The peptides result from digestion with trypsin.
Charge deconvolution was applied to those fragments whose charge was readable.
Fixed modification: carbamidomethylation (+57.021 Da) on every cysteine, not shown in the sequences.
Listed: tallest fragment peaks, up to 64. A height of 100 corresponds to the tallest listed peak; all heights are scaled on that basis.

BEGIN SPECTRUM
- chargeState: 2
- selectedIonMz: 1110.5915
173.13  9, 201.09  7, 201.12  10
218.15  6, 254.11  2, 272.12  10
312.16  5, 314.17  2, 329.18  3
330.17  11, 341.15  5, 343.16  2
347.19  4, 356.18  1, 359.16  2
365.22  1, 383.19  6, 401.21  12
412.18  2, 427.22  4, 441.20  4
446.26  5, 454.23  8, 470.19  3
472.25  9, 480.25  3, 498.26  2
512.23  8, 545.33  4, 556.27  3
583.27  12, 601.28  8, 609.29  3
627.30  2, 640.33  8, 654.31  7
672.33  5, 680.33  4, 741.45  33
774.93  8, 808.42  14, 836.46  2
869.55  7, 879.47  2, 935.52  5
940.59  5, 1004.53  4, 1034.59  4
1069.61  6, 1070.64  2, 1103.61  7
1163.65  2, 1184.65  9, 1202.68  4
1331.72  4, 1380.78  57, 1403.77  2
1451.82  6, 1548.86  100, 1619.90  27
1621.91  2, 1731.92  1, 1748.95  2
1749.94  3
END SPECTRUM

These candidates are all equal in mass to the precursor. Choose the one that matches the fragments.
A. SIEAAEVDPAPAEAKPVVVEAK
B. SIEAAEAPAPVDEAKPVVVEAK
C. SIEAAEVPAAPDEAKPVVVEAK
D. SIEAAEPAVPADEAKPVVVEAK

It's B: SIEAAEAPAPVDEAKPVVVEAK. b and y ions matched to peaks: 15 for A, 21 for B, 16 for C and 17 for D.

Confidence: secure
Assigned peaks: 173.13 = a2, 201.09 = internal EA, 201.12 = b2, 218.15 = y2, 254.11 = internal EAA-H2O, 272.12 = internal EAA, 312.16 = b3-H2O, 314.17 = internal IEA, 329.18 = y3-H2O, 330.17 = b3, 343.16 = internal AAEA, 347.19 = y3, 365.22 = internal PAPV, 383.19 = b4-H2O, 401.21 = b4, 441.20 = internal PVDE, 446.26 = y4, 454.23 = b5-H2O, 472.25 = b5, 480.25 = internal PAPVD, 512.23 = internal PVDEA, 545.33 = y5, 583.27 = b6-H2O, 601.28 = b6, 609.29 = internal PAPVDE, 640.33 = internal PVDEAK, 654.31 = b7-H2O, 672.33 = b7, 741.45 = y7, 774.93 = y15++, 869.55 = y8, 940.59 = y9, 1069.61 = y10, 1184.65 = y11, 1380.78 = y13, 1451.82 = y14, 1548.86 = y15, 1619.90 = y16, 1731.92 = y17-NH3, 1748.95 = y17, 1749.94 = y17 isotope